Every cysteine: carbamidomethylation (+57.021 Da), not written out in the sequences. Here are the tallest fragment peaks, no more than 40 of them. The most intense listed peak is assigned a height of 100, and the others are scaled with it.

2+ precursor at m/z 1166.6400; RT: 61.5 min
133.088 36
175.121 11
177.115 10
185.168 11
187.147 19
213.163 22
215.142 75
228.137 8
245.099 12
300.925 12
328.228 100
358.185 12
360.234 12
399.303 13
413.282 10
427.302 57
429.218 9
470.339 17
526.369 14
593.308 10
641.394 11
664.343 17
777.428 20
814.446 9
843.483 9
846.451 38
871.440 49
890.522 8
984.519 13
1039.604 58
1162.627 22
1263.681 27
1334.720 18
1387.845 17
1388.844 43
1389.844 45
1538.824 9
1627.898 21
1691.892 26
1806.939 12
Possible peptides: {"TLIVVDPM[+15.9949]LATGGSAILAM[+15.9949]DALK": "90%"}
Theoretical neutral mass: 2331.2430 Da | Intensity explained: 61% | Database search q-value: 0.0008 | From protein: Uracil phosphoribosyltransferase (upp, A0A2X0SG18) | Protein's organism: Brochothrix thermosphacta | Stretches of unproven order: T1-L2, P7-L9, G12-A15, M19-K23
Fragment matches: 185.168 internal-IV-CO, 187.147 a2, 213.163 internal-IV, 215.142 b2, 245.099 internal-PM[+15.9949], 328.228 b3, 358.185 internal-PM[+15.9949]L, 399.303 a4, 427.302 b4, 526.369 b5, 593.308 y5, 641.394 b6, 664.343 y6, 777.428 y7, 814.446 y17-CH4SO^2, 846.451 y17^2, 890.522 y8, 1162.627 y12, 1263.681 y13, 1334.720 y14, 1627.898 y17-CH4SO, 1691.892 y17, 1806.939 y18

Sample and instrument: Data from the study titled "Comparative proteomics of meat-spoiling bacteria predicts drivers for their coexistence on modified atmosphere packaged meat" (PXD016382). Sample details: material: bacterial cells; medium: meat simulation medium; time: exponential growth phase. Digestion: trypsin. Acquired on Q Exactive HF-X with HCD.